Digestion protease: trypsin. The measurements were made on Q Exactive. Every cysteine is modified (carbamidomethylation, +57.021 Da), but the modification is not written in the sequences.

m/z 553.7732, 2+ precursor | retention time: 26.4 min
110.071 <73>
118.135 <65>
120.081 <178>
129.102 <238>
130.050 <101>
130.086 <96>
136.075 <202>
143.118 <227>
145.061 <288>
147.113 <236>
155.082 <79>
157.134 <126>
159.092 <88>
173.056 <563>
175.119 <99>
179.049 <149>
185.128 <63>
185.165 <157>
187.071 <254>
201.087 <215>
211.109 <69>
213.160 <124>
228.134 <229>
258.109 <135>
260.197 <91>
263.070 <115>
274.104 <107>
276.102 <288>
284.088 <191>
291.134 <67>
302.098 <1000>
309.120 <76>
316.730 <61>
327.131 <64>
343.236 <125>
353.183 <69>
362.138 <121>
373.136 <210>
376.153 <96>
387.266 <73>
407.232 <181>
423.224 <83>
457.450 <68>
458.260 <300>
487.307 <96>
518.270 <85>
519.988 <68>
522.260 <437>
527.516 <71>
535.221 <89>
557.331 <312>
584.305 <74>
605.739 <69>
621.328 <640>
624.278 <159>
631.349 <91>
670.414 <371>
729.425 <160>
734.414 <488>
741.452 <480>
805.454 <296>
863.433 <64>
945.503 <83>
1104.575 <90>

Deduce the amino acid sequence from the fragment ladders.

From precursor m/z 553.7732 and charge 2+, the neutral mass comes to 1105.532 Da.

For the y series, read from the C-terminus and start from water plus a proton (19.018):
y1 147.113: +128.095 = K
y2 260.197: +113.084 = L/I
y3 407.232: +147.035 = M(+15.99)
y4 522.260: +115.028 = D
y5 621.328: +99.068 = V
y6 734.414: +113.086 = L/I
y7 805.454: +71.040 = A
Gap between the last y ion and the whole peptide (MH+): 301.09 = an unassigned stretch

b series, N-terminal residue first, counted from a proton (1.007):
b2 173.056: +172.049 = tentatively D + G, order unknown
b3 302.098: +129.042 = E
b4 373.136: +71.038 = A

Result: [172.049]EALVDM(+15.99)LK, incomplete where a mass is shown. L = Leu or Ile.

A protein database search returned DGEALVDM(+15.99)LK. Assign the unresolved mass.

172.049 = DG (calculated 172.048)
The whole peptide comes to 1105.533 Da, against 1105.532 measured.

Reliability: 99%
Ions assigned:
y1-18: 129.102
y1-17: 130.086
a2: 145.061
y1: 147.113
int AL-28: 157.134
b2: 173.056
int AL: 185.128
int LV-28: 185.165
int GE: 187.071
int EA: 201.087
int LV: 213.160
int GEA: 258.109
y2: 260.197
int DM(+15.99): 263.070
a3: 274.104
b3-18: 284.088
b3: 302.098
y3-64: 343.236
int VDM(+15.99): 362.138
b4: 373.136
int DM(+15.99)L: 376.153
y3: 407.232
y4-64: 458.260
y4: 522.260
y5-64: 557.331
y5: 621.328
y6-64: 670.414
y6: 734.414
y7-64: 741.452
y7: 805.454